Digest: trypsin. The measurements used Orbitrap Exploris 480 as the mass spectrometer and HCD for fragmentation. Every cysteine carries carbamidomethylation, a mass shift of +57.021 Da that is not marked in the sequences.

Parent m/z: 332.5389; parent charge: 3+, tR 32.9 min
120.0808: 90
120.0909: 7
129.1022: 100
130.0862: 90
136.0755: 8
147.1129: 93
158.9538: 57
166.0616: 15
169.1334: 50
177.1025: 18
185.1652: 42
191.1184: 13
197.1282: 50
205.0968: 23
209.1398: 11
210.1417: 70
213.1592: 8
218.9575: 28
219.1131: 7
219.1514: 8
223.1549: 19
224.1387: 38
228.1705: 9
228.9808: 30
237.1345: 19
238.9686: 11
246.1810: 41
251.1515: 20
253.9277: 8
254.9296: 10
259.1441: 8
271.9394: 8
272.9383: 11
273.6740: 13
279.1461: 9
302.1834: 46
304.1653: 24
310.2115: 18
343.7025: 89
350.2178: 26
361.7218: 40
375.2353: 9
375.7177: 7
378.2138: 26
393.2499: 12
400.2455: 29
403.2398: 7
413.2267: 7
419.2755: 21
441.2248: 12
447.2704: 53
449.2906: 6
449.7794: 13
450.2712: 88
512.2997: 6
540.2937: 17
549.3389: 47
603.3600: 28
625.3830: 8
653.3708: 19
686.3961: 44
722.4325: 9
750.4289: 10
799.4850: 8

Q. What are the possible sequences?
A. PVIHVGFVK [99%]

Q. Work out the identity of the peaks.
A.
129.1022 → y1-18
147.1129 → y1
130.0862 → y1-17
120.0808 → F immonium
343.7025 → y6(2+)
450.2712 → y4
447.2704 → b4
197.1282 → b2
169.1334 → a2
549.3389 → y5
302.1834 → b6(2+)
686.3961 → y6
185.1652 → int. VI-28
246.1810 → y2
224.1387 → b4(2+)
400.2455 → y7(2+)
603.3600 → b6
350.2178 → int. VIH
304.1653 → int. VGF
205.0968 → int. GF
419.2755 → a4
251.1515 → int. IH
223.1549 → int. IH-28
237.1345 → int. HV
177.1025 → int. GF-28
310.2115 → b3
273.6740 → b5(2+)
449.7794 → y8(2+)
441.2248 → int. HVGF
393.2499 → y3
209.1398 → int. HV-28
750.4289 → b7
722.4325 → a7
228.1705 → y2-18
799.4850 → y7
213.1592 → int. VI
375.7177 → b7(2+)

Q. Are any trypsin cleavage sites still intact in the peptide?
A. None were missed.

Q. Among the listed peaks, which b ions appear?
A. b2, b3, b4, b5, b6 and b7.